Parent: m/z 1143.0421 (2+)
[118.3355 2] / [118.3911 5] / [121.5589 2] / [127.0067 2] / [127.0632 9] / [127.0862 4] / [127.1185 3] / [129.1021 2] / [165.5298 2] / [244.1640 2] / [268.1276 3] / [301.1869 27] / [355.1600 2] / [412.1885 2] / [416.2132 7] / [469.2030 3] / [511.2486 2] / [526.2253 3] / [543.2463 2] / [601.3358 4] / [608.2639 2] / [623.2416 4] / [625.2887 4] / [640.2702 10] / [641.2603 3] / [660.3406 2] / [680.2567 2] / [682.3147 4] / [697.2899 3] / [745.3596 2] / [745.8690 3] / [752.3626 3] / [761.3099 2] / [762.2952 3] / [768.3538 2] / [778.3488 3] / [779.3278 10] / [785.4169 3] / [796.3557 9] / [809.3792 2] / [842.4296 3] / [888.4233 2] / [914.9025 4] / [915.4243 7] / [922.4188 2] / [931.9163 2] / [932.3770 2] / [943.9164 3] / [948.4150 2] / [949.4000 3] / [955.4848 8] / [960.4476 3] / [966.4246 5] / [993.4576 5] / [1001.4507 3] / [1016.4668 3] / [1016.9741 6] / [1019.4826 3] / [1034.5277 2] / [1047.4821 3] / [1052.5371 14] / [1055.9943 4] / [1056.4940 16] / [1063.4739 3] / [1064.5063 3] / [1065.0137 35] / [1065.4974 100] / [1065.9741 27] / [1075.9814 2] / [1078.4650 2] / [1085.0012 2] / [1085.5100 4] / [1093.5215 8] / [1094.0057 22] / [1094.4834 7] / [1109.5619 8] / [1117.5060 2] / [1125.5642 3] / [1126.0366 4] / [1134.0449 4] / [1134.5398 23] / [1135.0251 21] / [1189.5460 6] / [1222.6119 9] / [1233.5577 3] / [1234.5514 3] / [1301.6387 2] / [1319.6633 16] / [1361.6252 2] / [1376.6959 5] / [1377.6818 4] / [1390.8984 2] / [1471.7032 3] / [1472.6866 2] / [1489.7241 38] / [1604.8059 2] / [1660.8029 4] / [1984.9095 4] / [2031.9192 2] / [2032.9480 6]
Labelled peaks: a(2) = 129.1021; y(2) = 244.1640; GPP(ox) internal = 268.1276; y(3) = 301.1869; PP(ox)GS internal = 355.1600; y(4) = 416.2132; PP(ox)GSN internal = 469.2030; b(6) = 511.2486; PP(ox)GSNG internal = 526.2253; y(6) = 601.3358; b(7)-NH3 = 608.2639; b(7) = 625.2887; y(14)^2+ = 660.3406; b(8) = 682.3147; y(16)^2+ = 745.3596; b(9)-H2O = 778.3488; b(9)-NH3 = 779.3278; y(8) = 785.4169; b(9) = 796.3557; y(9) = 842.4296; y(20)-H2O^2+ = 922.4188; b(11)-H2O = 948.4150; b(11)-NH3 = 949.4000; y(10) = 955.4848; b(11) = 966.4246; y(22)^2+ = 1016.4668; y(22)^2+ 13C = 1016.9741; y(11)-H2O = 1034.5277; y(11) = 1052.5371; y(23)-H2O^2+ = 1055.9943; y(23)-NH3^2+ = 1056.4940; b(12) = 1063.4739; y(23)^2+ = 1065.0137; y(24)-NH3^2+ = 1085.0012; y(24)-NH3^2+ 13C = 1085.5100; y(24)^2+ = 1093.5215; y(12) = 1109.5619; prec-H2O^2+ = 1134.0449; prec-NH3^2+ = 1134.5398; y(13) = 1222.6119; b(14) = 1233.5577; b(14) 13C = 1234.5514; y(14)-H2O = 1301.6387; y(14) = 1319.6633; y(15) = 1376.6959; y(16)-H2O = 1471.7032; y(16)-NH3 = 1472.6866; y(16) = 1489.7241; y(18) = 1660.8029; b(22) = 1984.9095; y(22) = 2031.9192
Suggested sequence: VGPP(ox)GSNGNP(ox)GPP(ox)GPP(ox)GPSGKDGPK (confidence 70%)
Measured neutral mass: 2284.070 Da

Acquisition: Sample organism: Homo sapiens. Conditions of this sample: material: intervertebral disc; clinical group: degenerative disc disease. The protease used was trypsin. Tandem mass spectra were obtained on Q Exactive HF by means of HCD fragmentation.